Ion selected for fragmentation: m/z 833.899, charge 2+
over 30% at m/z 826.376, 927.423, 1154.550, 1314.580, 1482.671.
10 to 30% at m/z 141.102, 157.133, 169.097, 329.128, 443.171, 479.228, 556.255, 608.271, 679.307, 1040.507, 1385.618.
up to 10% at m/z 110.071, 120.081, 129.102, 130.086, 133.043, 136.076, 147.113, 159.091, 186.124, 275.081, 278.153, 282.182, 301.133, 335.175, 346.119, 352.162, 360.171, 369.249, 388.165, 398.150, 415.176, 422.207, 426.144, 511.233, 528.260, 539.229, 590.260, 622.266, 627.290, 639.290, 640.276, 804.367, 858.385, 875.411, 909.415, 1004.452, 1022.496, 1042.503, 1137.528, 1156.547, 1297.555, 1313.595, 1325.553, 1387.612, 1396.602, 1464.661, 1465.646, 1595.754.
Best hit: ALPAC(cam)NITFAEGSGMK (confidence 99%)
Molecular formula: C71H115N19O23S2 | Calculated mass: 1665.7855 Da | Matched intensity: 88% | Cleavages seen: 15 of 15 | Neutral mass: 1665.783 Da | Residues the ladder does not order: none
What each peak is: immonium F at 120.08, y1-H2O at 129.10, y1-NH3 at 130.09, immonium C(cam) at 133.04, internal PA-CO at 141.10, y1 at 147.11, a2 at 157.13, internal PA at 169.10, internal C(cam)N at 275.08, y2 at 278.15, b3 at 282.18, internal PAC(cam) at 329.13, y3 at 335.18, internal AC(cam)N at 346.12, internal C(cam)NI at 388.17, y4 at 422.21, internal PAC(cam)N at 443.17, y5 at 479.23, internal PAC(cam)NI at 556.26, y6-H2O at 590.26, y6 at 608.27, b6 at 627.29, y7 at 679.31, y8 at 826.38, y9-H2O at 909.42, y9 at 927.42, y10-H2O at 1022.50, y10 at 1040.51, b10-NH3 at 1042.50, y11-NH3 at 1137.53, y11 at 1154.55, y12-NH3 at 1297.56, y12 at 1314.58, y13 at 1385.62, y14-H2O at 1464.66, y14-NH3 at 1465.65, y14 at 1482.67, y15 at 1595.75

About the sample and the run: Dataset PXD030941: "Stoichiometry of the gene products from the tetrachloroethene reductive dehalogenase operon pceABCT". Cell-free extracts and soluble and membrane fractions from cultures grown on H2 with tetrachloroethene were analysed by discovery shotgun proteomics. These runs guided peptide selection for a targeted, heavy-peptide quantification. Proteolytic enzyme: trypsin. Measured on Orbitrap Exploris 480.